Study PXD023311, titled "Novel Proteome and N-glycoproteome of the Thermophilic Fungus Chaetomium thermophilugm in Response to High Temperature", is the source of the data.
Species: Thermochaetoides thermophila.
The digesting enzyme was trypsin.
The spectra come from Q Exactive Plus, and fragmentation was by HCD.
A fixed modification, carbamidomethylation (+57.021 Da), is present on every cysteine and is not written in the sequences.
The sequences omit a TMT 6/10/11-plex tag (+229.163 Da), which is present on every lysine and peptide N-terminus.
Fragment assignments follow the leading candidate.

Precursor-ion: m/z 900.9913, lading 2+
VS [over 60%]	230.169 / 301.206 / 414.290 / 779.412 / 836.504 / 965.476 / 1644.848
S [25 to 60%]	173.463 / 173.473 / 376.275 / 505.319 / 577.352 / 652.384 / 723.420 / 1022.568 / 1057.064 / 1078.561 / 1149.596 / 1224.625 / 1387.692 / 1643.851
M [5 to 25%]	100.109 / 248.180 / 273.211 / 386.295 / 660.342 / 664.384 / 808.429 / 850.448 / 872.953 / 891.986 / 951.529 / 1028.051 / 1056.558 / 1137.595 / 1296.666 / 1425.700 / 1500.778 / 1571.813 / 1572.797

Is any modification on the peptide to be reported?
Modifications to report: none.

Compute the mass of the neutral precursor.
The expression (m/z − 1.00728) × 2 evaluates to 1799.968 Da.

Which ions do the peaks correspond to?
{"tag ion": 230.169, "a(1)": 273.211, "b(1)": 301.206, "y(1)": 376.275, "a(2)": 386.295, "b(2)": 414.290, "y(2)": 505.319, "b(3)": 577.352, "y(3)": 652.384, "b(4)": 664.384, "y(4)": 723.420, "b(5)": 779.412, "y(5)": 836.504, "b(6)": 850.448, "precursor-H2O 2+": 891.986, "y(6)": 951.529, "b(7)": 965.476, "y(7)": 1022.568, "b(8)": 1078.561, "y(8)": 1137.595, "b(9)": 1149.596, "y(9)": 1224.625, "b(10)": 1296.666, "y(10)": 1387.692, "b(11)": 1425.700, "y(11)": 1500.778}

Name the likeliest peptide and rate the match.
1. ALYSDADLAFEK, probability 0.99

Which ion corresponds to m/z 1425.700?
m/z 1425.700 corresponds to b(11), i.e. the first 11 residues (ALYSDADLAFE), charge 1+.

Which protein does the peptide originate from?
Clustered mitochondria protein homolog (CLU1, G0S6Y4, Chaetomium thermophilum), residues 813 to 824.

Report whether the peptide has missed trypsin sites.
Missed sites: 0.

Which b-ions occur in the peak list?
b1, b2, b3, b4, b5, b6, b7, b8, b9, b10 and b11.